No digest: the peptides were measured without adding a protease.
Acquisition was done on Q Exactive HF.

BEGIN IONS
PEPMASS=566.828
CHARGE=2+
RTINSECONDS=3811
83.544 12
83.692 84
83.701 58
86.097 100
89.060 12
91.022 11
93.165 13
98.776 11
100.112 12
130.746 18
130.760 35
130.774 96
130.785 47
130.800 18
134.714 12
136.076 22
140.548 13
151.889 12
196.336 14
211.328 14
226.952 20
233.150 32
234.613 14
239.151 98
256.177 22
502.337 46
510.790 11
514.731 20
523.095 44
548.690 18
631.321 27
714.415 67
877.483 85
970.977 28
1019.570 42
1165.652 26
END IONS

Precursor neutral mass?
1131.641 Da, calculated as (m/z − 1.00728) × 2.

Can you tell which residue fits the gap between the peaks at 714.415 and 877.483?
The two peaks differ by 163.068; this matches tyrosine (Y), residue mass 163.063.

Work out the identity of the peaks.
y2 233.150 | y4 502.337 | y6 714.415 | y7 877.483 | b2 256.177 | b5 631.321 | b2-NH3 239.151 | Imm-L/I 86.097 | Imm-Y 136.076

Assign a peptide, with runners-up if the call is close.
VRYPDRITL [99%]

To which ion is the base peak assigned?
m/z 86.097: Imm-L/I, the immonium ion of leucine or isoleucine.

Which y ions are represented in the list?
y2, y4, y6 and y7.